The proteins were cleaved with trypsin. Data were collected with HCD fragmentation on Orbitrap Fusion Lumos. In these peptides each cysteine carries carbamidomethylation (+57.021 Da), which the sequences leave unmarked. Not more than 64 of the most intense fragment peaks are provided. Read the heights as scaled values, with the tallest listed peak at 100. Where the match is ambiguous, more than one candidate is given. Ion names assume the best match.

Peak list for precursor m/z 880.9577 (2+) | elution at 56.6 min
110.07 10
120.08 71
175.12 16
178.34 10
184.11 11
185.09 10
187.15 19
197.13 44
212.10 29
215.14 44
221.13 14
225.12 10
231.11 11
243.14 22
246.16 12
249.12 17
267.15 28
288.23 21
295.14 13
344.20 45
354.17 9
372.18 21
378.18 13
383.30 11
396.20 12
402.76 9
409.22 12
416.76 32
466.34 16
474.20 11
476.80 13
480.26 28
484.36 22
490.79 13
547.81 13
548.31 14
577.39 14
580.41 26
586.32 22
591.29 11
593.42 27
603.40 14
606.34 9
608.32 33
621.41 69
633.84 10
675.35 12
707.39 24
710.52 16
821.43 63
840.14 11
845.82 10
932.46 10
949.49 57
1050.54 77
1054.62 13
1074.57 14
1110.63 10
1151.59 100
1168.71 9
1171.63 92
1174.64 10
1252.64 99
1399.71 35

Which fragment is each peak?
120.08 immonium F, 175.12 y1, 187.15 a2, 197.13 b2-H2O, 215.14 b2, 221.13 internal TF-CO, 231.11 internal TF-H2O, 246.16 y2, 249.12 internal TF, 267.15 internal FF-CO, 295.14 internal FF, 344.20 b3-H2O, 378.18 internal TFF-H2O, 396.20 internal TFF, 409.22 y3, 480.26 y4, 591.29 y5-NH3, 608.32 y5, 707.39 y6, 821.43 y7, 932.46 y8-NH3, 949.49 y8, 1050.54 y9, 1151.59 y10, 1252.64 y11, 1399.71 y12

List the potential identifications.
LTFFTTTQNVQAYAR (very high, 99%)